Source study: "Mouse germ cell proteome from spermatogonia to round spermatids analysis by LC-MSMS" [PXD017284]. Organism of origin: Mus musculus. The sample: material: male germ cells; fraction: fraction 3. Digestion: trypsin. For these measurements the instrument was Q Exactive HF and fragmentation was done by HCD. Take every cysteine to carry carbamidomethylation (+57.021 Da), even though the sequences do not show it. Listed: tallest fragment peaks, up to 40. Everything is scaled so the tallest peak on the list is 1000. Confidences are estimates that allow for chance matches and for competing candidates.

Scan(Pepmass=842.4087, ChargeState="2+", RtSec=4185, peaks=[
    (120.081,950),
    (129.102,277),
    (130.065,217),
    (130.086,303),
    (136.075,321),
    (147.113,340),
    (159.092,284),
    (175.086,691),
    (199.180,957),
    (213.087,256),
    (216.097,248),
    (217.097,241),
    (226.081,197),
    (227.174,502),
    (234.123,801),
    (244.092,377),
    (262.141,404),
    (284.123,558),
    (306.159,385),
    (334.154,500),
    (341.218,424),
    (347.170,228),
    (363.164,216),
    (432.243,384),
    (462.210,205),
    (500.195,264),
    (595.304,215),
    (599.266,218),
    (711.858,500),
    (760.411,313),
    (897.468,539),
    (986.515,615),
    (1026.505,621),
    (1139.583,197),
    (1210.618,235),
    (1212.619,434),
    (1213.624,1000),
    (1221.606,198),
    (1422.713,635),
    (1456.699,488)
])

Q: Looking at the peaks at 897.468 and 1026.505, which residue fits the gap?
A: Delta = 129.037; match: glutamate (E) (residue mass 129.043).

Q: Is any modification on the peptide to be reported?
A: Yes; deamidation on N4.

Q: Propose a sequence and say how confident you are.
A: NFPN[Deamidated]AIEHTVQWAR (prob. 98%)

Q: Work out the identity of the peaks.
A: 432.243 = y3 | 760.411 = y6 | 897.468 = y7 | 1026.505 = y8 | 1139.583 = y9 | 1210.618 = y10 | 1422.713 = y12 | 711.858 = y12++ | 234.123 = a2 | 284.123 = int. PN[Deamidated]A | 120.081 = Imm-F | 159.092 = Imm-W

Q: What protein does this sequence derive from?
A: Ubiquitin-like modifier-activating enzyme 1 Y (Uba1y, P31254), residues 635 to 648.

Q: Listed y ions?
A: y3, y6, y7, y8, y9, y10 and y12.

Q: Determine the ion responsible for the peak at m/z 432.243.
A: The peak at m/z 432.243 is assigned to y3, which represents the last 3 residues (WAR), charge 1+.

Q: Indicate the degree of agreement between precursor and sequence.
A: The expected m/z is 842.4155, making the error -8.1 ppm.